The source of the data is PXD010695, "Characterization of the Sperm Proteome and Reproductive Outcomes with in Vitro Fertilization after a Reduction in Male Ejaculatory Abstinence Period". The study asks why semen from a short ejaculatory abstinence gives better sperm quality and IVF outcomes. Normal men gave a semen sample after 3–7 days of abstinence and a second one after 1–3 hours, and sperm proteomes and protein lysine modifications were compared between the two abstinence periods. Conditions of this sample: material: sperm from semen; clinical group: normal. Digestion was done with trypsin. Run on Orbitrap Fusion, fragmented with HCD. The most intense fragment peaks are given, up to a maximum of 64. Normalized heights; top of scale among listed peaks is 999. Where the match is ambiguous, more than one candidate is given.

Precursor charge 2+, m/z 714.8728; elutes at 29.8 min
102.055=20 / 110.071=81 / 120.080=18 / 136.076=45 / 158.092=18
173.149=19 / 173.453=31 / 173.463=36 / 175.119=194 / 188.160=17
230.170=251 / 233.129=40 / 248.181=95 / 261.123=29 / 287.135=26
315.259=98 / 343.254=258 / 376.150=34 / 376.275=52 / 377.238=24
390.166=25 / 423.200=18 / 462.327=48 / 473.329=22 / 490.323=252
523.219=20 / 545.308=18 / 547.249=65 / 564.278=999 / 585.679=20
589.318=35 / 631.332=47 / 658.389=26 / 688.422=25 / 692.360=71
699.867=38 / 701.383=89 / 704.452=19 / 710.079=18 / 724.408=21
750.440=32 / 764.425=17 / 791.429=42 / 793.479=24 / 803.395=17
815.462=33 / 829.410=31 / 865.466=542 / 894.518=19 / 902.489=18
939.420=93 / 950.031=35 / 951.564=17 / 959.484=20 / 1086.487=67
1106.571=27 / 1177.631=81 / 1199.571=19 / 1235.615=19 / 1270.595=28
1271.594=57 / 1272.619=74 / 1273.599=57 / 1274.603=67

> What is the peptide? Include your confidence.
{"(+229.16)-LFPYDPYER": "99%"}

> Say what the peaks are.
564.278 [y4+]; 865.466 [b5+]; 343.254 [b1+]; 490.323 [b2+]; 230.170 [tag ion]; 175.119 [y1+]; 315.259 [a1+]; 939.420 [y7+]; 1086.487 [y8+]; 547.249 [y4-NH3+]; 462.327 [a2+]; 136.076 [immonium Y]; 233.129 [int(PY-CO)]; 376.150 [int(PYD)]; 750.440 [b4+]; 261.123 [int(PY)]; 287.135 [y2-NH3+]; 390.166 [int(PYE)]; 523.219 [int(FPYD)]; 102.055 [immonium E]; 120.080 [immonium F]; 158.092 [y1-NH3+]

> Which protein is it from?
Glutathione S-transferase omega-2 (GSTO2, Q9H4Y5), residues 102 to 110.

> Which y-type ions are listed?
y1, y4, y7 and y8.

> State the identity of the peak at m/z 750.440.
m/z 750.440 is identified as b4+, representing the first 4 residues (LFPY), charge 1+.

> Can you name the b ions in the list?
b1, b2, b4 and b5.